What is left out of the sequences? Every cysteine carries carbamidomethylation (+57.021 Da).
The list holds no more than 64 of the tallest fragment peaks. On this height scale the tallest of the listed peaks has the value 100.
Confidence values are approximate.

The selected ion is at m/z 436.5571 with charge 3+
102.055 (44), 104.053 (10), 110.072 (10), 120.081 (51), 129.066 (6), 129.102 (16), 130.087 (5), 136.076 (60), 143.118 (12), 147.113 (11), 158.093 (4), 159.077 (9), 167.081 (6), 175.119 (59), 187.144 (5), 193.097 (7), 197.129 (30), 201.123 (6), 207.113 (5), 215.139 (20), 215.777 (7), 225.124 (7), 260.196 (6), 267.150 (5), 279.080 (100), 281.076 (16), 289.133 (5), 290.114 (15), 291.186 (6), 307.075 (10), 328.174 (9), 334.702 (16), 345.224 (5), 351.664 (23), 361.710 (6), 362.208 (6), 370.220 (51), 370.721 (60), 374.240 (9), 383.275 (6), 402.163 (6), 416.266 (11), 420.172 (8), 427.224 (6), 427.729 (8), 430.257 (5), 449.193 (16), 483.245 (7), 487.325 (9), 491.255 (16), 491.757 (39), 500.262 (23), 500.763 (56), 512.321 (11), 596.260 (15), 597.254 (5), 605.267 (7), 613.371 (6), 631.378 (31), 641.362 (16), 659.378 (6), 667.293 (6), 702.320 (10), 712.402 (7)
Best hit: RLLEEAFNCR (high, 99%)
Elemental formula: C55H90N18O17S
Monoisotopic mass: 1306.6452 Da
Bond coverage: 6 of 9
Protein's organism: Mus musculus
Annotation: 102.055 E immonium; 120.081 F immonium; 158.093 y1-NH3; 175.119 y1; 383.275 b3; 449.193 y3; 512.321 b4; 596.260 y4; 613.371 a5; 641.362 b5; 667.293 y5; 712.402 b6

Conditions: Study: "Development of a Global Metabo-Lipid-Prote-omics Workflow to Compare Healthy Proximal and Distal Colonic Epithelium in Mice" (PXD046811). Source organism: Mus musculus. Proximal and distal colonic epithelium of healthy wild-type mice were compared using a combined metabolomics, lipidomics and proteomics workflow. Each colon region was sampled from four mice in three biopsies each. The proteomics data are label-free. Peptides were generated by digestion with trypsin. The fragmentation method was HCD, and the measurements were made on Q Exactive HF-X.